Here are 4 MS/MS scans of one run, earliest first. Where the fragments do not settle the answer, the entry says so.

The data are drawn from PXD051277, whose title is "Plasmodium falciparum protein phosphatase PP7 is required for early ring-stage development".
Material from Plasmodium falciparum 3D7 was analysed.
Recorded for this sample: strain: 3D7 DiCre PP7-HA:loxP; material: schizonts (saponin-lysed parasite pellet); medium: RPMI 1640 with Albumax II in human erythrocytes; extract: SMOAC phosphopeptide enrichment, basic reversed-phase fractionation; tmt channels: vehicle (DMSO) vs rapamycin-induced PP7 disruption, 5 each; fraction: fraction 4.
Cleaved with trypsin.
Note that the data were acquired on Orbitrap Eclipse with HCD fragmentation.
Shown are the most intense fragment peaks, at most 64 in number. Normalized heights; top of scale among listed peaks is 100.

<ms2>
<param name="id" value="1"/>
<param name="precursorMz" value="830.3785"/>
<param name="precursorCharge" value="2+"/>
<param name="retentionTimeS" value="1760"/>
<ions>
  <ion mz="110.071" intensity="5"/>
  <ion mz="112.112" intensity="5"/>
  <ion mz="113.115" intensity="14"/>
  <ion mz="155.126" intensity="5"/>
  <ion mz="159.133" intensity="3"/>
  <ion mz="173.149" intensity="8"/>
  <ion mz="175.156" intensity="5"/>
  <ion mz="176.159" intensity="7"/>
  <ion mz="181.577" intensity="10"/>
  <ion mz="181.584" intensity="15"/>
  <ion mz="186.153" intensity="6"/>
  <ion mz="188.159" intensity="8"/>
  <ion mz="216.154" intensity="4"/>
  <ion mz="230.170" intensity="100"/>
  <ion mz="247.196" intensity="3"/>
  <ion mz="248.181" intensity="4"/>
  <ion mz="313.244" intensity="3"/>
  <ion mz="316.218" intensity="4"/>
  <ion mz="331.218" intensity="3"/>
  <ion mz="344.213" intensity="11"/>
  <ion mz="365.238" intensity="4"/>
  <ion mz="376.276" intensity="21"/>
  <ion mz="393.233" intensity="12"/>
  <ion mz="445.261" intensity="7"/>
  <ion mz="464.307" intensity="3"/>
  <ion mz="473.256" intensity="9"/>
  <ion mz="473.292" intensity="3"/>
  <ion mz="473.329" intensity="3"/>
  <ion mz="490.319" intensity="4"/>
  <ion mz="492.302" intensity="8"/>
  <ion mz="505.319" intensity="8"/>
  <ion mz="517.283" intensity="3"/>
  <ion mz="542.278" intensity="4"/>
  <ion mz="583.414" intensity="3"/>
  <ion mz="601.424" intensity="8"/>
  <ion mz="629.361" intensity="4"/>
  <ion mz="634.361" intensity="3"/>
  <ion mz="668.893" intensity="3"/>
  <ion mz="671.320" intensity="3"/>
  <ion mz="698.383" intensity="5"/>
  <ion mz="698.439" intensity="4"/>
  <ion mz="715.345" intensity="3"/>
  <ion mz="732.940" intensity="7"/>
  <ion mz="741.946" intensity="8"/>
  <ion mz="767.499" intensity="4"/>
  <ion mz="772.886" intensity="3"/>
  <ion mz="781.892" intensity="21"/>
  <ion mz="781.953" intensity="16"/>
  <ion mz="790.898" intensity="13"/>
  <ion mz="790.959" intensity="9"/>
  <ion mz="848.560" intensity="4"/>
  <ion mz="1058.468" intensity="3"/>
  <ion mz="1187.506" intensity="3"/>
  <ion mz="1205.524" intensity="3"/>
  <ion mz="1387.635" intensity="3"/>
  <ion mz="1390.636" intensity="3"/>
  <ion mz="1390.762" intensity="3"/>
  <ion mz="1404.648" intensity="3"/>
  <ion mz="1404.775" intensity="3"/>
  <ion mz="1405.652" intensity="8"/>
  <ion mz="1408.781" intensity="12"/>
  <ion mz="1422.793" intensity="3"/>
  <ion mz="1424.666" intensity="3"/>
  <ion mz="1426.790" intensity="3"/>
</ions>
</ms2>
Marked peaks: {"y1 +K[TMT6plex]": 376.276, "y2 +E": 505.319, "y3 +E": 634.361, "y7": 1187.506, "b1 +[TMT6plex]-N": 344.213, "b2 +E": 473.256, "b3-H3PO4": 542.278, "b4-H3PO4": 671.320, "a1": 316.218, "a2": 445.261, "whole tag": 230.170}
Peptide candidates:
1) [TMT6plex]-NES[Phospho]EEQEEK[TMT6plex] (fairly confident)

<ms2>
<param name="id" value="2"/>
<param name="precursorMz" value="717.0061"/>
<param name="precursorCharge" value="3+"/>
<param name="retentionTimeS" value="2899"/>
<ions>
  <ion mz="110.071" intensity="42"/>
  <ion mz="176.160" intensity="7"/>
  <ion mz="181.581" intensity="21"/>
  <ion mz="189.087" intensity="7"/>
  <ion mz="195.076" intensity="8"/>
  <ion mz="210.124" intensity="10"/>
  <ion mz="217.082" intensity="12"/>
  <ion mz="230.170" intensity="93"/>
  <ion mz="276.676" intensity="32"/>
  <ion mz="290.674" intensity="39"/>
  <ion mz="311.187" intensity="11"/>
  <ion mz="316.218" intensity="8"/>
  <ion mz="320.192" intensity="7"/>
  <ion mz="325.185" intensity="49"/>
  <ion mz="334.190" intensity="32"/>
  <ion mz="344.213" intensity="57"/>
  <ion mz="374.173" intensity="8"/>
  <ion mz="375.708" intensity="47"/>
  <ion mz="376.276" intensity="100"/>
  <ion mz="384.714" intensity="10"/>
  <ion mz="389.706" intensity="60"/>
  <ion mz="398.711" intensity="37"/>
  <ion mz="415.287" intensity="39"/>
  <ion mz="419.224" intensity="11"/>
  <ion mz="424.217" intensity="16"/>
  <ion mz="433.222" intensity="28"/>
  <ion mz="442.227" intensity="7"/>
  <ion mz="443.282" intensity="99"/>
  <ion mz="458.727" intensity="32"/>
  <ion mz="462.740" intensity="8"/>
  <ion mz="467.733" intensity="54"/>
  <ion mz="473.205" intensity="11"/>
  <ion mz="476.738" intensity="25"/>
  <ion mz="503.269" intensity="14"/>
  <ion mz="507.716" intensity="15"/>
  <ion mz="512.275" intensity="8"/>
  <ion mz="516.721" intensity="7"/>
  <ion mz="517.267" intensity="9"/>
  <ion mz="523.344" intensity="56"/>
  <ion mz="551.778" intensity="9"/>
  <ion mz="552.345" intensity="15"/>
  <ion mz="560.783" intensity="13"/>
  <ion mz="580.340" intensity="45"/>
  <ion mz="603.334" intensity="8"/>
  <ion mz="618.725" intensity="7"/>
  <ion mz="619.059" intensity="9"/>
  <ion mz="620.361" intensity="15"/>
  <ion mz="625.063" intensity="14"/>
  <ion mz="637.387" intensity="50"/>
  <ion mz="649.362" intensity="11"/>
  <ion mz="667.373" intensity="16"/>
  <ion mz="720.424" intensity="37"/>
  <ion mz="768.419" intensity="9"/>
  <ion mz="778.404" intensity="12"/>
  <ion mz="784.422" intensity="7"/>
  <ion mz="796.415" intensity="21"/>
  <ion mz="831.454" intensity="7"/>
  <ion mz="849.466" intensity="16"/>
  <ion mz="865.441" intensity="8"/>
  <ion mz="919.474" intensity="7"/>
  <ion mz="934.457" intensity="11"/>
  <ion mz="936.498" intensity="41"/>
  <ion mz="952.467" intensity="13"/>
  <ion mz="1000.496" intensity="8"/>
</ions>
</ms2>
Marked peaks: {"y1 +K[TMT6plex]": 376.276, "y2 +F": 523.344, "y3 +N": 637.387, "y4 +M[Oxidation]": 784.422, "y6 +SE": 1000.496, "b1 +[TMT6plex]-N": 344.213, "b2 +V": 443.282, "b3 +H": 580.340, "b3++": 290.674, "b4 +S": 667.373, "b4++": 334.190, "b5 +E": 796.415, "b5++": 398.711, "y3-NH3": 620.361, "y4-CH4SO": 720.424, "y5-CH4SO": 849.466, "y6-CH4SO": 936.498, "b4-H2O": 649.362, "b4-H2O++": 325.185, "b5-H2O": 778.404, "b5-H2O++": 389.706, "b6-H3PO4": 865.441, "b6-H3PO4++": 433.222, "b6-H2O++": 473.205, "b7-H3PO4": 952.467, "b7-H3PO4++": 476.738, "b7-H2O++": 516.721, "a1": 316.218, "a2": 415.287, "a3": 552.345, "a5": 768.419, "SE-CO internal": 189.087, "SE internal": 217.082, "imm(H)": 110.071, "whole tag": 230.170}
Peptide candidates:
1) [TMT6plex]-NVHSES[Phospho]SVSEM[Oxidation]NFK[TMT6plex] (leaning)
2) [TMT6plex]-NVHSESS[Phospho]VSEM[Oxidation]NFK[TMT6plex] (doubtful)

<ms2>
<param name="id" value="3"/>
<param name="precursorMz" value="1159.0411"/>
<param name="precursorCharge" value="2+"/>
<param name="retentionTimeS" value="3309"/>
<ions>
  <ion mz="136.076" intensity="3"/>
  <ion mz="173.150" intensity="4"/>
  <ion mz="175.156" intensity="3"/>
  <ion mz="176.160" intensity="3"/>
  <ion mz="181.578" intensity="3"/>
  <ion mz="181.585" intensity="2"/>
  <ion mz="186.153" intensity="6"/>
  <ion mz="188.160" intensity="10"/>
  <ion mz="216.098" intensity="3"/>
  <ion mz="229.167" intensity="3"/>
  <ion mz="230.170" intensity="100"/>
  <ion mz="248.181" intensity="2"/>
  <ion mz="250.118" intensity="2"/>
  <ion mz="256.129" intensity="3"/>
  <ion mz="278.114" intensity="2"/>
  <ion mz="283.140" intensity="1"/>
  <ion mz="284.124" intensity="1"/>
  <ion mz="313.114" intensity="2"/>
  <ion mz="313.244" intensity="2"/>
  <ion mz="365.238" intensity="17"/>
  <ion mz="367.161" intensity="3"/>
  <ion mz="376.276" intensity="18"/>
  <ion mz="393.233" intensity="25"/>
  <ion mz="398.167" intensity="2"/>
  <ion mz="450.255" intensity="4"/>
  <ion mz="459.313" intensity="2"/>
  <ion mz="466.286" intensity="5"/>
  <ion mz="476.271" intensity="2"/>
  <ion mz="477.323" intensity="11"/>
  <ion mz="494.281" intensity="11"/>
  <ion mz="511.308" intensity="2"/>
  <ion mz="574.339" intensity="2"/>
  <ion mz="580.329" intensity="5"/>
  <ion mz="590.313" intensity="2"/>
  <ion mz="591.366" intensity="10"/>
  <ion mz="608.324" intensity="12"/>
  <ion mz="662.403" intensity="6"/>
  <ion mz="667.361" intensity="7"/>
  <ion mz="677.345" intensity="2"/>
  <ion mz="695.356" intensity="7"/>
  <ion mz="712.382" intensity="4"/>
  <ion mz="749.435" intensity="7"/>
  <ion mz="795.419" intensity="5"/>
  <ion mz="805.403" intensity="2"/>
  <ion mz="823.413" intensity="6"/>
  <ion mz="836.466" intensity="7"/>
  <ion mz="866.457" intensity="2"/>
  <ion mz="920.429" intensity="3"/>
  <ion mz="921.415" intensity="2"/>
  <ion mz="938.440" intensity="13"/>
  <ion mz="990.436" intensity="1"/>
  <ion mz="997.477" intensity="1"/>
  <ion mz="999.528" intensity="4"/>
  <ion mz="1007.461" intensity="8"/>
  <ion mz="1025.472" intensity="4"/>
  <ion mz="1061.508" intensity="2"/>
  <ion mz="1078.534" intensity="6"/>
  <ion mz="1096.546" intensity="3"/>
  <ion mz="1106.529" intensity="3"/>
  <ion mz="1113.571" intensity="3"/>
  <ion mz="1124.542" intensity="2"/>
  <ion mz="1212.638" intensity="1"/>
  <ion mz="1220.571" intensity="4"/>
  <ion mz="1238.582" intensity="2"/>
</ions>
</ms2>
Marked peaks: {"y1 +K[TMT6plex]": 376.276, "y2 +T": 477.323, "y3 +N": 591.366, "y4 +A": 662.403, "y5 +S": 749.435, "y6 +S": 836.466, "y7 +Y": 999.528, "y8 +N": 1113.571, "y9 +V": 1212.638, "b1 +[TMT6plex]-Y": 393.233, "b2 +T": 494.281, "b3 +N": 608.324, "b4 +S": 695.356, "b5 +Q": 823.413, "b6 +D": 938.440, "y2-H2O": 459.313, "y3-NH3": 574.339, "y8-NH3": 1096.546, "b2-H2O": 476.271, "b3-H2O": 590.313, "b4-H2O": 677.345, "b5-H2O": 805.403, "b6-H2O": 920.429, "b6-NH3": 921.415, "b7-H3PO4": 1007.461, "b8-H3PO4": 1106.529, "b9-H3PO4": 1220.571, "a1": 365.238, "a2": 466.286, "a3": 580.329, "a4": 667.361, "a5": 795.419, "TN internal": 216.098, "NY-CO internal": 250.118, "NY internal": 278.114, "imm(Y)": 136.076, "whole tag": 230.170}
Peptide candidates:
1) [TMT6plex]-YTNSQDS[Phospho]VNYSSANTK[TMT6plex] (confident)

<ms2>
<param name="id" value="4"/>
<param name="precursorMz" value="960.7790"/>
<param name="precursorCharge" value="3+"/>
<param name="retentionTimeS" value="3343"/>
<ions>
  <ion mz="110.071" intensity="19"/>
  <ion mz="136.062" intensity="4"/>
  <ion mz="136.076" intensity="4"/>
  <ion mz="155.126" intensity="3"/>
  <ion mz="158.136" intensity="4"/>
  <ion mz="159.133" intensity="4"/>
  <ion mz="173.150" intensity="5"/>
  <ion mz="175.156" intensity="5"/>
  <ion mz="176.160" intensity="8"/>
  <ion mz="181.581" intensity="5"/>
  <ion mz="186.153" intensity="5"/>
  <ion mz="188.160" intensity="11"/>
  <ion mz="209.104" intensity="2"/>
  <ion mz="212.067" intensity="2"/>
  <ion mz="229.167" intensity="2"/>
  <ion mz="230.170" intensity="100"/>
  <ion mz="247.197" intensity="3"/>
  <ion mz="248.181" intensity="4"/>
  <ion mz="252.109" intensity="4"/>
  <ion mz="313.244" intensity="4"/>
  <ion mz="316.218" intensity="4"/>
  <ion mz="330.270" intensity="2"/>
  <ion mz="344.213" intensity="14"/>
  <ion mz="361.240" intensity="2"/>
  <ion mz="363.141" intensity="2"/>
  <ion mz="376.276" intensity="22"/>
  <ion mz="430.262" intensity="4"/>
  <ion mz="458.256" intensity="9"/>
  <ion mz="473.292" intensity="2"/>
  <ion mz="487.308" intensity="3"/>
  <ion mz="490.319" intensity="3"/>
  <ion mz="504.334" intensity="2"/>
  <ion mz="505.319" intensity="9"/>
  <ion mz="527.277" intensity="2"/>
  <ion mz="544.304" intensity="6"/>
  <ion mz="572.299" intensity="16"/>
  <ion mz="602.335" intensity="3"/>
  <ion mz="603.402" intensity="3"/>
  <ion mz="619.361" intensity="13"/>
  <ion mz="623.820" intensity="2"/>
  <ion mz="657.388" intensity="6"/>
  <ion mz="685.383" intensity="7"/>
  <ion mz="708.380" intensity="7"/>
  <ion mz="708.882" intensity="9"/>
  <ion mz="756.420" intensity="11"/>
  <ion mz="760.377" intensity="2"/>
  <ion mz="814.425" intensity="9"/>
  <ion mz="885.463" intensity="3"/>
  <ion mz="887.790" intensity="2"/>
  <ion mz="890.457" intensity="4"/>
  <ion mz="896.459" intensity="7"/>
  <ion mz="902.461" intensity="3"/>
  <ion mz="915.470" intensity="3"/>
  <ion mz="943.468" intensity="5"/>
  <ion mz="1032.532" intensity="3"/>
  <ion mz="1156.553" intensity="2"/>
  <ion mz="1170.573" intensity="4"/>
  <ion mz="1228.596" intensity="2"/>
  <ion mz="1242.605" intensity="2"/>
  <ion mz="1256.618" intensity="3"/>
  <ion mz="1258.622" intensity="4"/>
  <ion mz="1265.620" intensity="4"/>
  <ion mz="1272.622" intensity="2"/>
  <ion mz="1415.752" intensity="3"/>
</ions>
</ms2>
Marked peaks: {"y1 +K[TMT6plex]": 376.276, "y2 +Q": 504.334, "y3 +V": 603.402, "b1 +[TMT6plex]-N": 344.213, "b2 +N": 458.256, "b5 +TNS": 760.377, "y2-NH3": 487.308, "a1": 316.218, "a2": 430.262, "imm(H)": 110.071, "imm(Y)": 136.076, "whole tag": 230.170}
Peptide candidates:
1) [TMT6plex]-NNTNSYSNDSYLHAQS[Phospho]GDVQK[TMT6plex] (tentative)
2) [TMT6plex]-NNTNSY[Phospho]SNDSYLHAQSGDVQK[TMT6plex] (doubtful)
3) [TMT6plex]-NNTNSYSNDS[Phospho]YLHAQSGDVQK[TMT6plex] (doubtful)
4) [TMT6plex]-NNTNSYS[Phospho]NDSYLHAQSGDVQK[TMT6plex] (doubtful)